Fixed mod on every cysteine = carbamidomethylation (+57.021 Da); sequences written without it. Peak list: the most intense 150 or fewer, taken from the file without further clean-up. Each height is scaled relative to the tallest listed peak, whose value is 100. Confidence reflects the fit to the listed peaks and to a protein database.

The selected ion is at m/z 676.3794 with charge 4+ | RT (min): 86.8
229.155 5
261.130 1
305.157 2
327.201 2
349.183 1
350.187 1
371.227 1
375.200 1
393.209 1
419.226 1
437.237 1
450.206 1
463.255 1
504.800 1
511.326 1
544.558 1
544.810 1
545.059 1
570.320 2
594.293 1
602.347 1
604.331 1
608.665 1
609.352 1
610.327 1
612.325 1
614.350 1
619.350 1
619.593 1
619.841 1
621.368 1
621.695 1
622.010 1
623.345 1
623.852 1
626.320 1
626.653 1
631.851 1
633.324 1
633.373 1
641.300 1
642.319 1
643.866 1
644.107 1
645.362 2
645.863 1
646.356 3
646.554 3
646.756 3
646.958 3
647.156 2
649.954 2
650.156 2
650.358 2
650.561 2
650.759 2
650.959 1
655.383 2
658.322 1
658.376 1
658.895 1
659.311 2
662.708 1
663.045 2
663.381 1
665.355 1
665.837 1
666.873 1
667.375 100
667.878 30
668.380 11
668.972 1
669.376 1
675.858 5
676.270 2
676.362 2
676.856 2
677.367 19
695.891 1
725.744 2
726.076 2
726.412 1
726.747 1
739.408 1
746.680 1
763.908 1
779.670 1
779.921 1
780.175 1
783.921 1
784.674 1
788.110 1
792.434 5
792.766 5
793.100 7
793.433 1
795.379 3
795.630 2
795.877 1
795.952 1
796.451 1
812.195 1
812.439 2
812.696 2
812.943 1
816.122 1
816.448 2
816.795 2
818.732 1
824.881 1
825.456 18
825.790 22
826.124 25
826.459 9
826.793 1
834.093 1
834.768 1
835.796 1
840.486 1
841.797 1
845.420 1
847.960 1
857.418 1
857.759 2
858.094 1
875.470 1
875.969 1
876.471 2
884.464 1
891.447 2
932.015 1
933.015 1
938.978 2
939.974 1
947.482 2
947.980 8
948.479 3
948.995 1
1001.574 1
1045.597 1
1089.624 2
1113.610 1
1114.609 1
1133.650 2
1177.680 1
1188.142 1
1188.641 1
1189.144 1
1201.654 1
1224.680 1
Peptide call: VVAGRGQLVAGPDGSLLPRGVDLM(ox)VPL 0.90
Chemical formula: C119H204N34O35S | Theoretical neutral mass: 2701.4949 Da | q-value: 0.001 | Measured neutral mass: 2701.488 Da
Assigned peaks: 826.124: b(25)+++ iso2 | 825.790: b(25)+++ iso1 | 825.456: b(25)+++ | 826.459: b(25)+++ iso3 | 793.100: b(24)+++ iso2 | 792.766: b(24)+++ iso1 | 792.434: b(24)+++ | 229.155: y(2) | 876.471: y(17)++ | 327.201: b(4) | 793.433: b(24)+++ iso3 | 544.810: b(12)-NH3++ | 1188.142: b(24)++ | 1188.641: b(24)++ iso1 | 796.451: b(17)++ iso1 | 371.227: int(GSLL) | 795.952: b(17)++ | 1189.144: b(24)++ iso2 | 504.800: b(11)++ | 739.408: b(16)++ | 847.960: y(16)++

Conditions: Taxonomy: Chlamydomonas reinhardtii. Conditions of this sample: run type: fraction series; strain: UTEX 90; material: whole-cell native extract; treatment: DSSO crosslinking (0.5 mM, 1 hour); extract: size exclusion chromatography fraction of native extract; fraction: SEC fraction 6. For digestion, chymotrypsin was used. The measurements used Orbitrap Fusion Lumos as the mass spectrometer and CID for fragmentation.